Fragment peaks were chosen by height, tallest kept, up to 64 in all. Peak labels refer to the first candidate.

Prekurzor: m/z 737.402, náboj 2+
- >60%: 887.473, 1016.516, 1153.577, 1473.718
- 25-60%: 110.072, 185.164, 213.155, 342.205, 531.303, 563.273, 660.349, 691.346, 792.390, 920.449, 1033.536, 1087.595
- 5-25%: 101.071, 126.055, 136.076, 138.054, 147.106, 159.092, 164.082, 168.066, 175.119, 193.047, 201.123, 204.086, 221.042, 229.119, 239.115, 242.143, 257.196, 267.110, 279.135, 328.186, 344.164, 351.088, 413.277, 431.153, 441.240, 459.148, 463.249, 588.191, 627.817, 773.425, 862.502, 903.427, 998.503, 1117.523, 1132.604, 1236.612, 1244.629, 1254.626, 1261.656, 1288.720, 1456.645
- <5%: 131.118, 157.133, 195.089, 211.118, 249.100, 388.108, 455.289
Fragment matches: y4 at 463.249, y6 +PM at 691.346, y7 +T at 792.390, y8 +Q at 920.449, y9 +I at 1033.536, y10 +V at 1132.604, y11 +E at 1261.656, b3 +LVE at 342.205, y8-NH3 at 903.427, y9-NH3 at 1016.516, y11-NH3 at 1244.629, b8-H2O at 862.502, a2 at 185.164, internal VEV at 328.186, Imm-Q at 101.071
Proposed peptide: LVEVIQTPMTSQK
Estimated confidence: near certain
Calculated monoisotopic mass: 1472.7909 Da; Matched intensity: 37%; Neutral mass: 1472.789 Da

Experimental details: The sample analysed here came from Acipenser baerii. Cleaved with trypsin. Recorded on Orbitrap Exploris 480.